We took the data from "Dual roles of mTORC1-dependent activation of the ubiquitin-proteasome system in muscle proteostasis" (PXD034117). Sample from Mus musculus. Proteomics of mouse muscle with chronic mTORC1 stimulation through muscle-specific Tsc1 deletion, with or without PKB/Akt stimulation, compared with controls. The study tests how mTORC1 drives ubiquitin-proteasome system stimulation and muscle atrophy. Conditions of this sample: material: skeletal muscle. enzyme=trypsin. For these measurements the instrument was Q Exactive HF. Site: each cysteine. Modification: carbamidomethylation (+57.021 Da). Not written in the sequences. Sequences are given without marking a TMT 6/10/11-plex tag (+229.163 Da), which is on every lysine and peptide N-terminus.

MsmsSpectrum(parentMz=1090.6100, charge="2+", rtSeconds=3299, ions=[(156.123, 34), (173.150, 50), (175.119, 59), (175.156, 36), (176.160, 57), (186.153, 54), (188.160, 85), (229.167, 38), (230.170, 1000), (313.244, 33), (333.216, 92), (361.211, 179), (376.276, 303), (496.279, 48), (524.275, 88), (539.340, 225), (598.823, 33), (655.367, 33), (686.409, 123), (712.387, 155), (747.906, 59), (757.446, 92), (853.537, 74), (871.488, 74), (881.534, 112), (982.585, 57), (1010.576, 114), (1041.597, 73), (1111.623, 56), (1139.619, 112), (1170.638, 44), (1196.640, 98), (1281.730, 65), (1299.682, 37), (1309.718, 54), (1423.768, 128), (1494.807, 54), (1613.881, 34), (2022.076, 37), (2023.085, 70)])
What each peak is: 230.170 = cleaved tag, 376.276 = y1, 539.340 = y2, 361.211 = b1, 712.387 = b8^2+, 1423.768 = b8, 686.409 = y3, 1010.576 = b4, 881.534 = b3, 1139.619 = b5, 1196.640 = b6, 333.216 = a1, 757.446 = y4, 524.275 = b2, 871.488 = y5, 853.537 = a3, 1041.597 = y7, 1281.730 = a7, 747.906 = b9^2+, 982.585 = a4, 1111.623 = a5, 1309.718 = b7, 1494.807 = b9, 496.279 = a2, 1170.638 = y8, 1299.682 = y9, 598.823 = b6^2+, 655.367 = b7^2+
ID: MYKEEGLNAFYK, 99%
Modifications: only the fixed ones; Theoretical neutral mass: 2179.1956 Da; Precursor mass error: +4.5 ppm; Intensity explained: 86%; Backbone bonds with an ion: 11 of 11; Organism: Mus musculus; Observed mass: 2179.205 Da; Stretches of unproven order: none